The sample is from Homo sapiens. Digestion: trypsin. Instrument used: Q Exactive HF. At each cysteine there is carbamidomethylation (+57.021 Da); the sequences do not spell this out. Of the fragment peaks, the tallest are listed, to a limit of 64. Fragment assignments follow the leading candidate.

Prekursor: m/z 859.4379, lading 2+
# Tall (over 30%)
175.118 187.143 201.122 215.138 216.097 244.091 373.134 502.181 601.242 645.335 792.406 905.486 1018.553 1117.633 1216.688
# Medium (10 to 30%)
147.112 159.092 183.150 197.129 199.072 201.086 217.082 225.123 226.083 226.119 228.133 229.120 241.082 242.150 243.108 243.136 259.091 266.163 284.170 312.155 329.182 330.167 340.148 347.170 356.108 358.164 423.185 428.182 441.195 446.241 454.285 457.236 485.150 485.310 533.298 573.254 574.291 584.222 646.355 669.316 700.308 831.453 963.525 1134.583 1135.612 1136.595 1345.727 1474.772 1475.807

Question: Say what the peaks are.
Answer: 175.118 [y1 +R], 347.170 [y3 +GD], 446.241 [y4 +V], 574.291 [y5 +Q], 645.335 [y6 +A], 792.406 [y7 +F], 905.486 [y8 +L], 1018.553 [y9 +I], 1117.633 [y10 +V], 1216.688 [y11 +V], 1345.727 [y12 +E], 1474.772 [y13 +E], 244.091 [b2 +NE], 373.134 [b3 +E], 502.181 [b4 +E], 601.242 [b5 +V], 700.308 [b6 +V], 226.083 [b2-H2O], 356.108 [b3-NH3], 485.150 [b4-NH3], 584.222 [b5-NH3], 216.097 [a2], 228.133 [internal-QV], 241.082 [internal-EE-H2O], 259.091 [internal-EE]

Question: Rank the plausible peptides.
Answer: NEEEVVILFAQVGDR
Estimated confidence: 99%
Other candidates: none in contention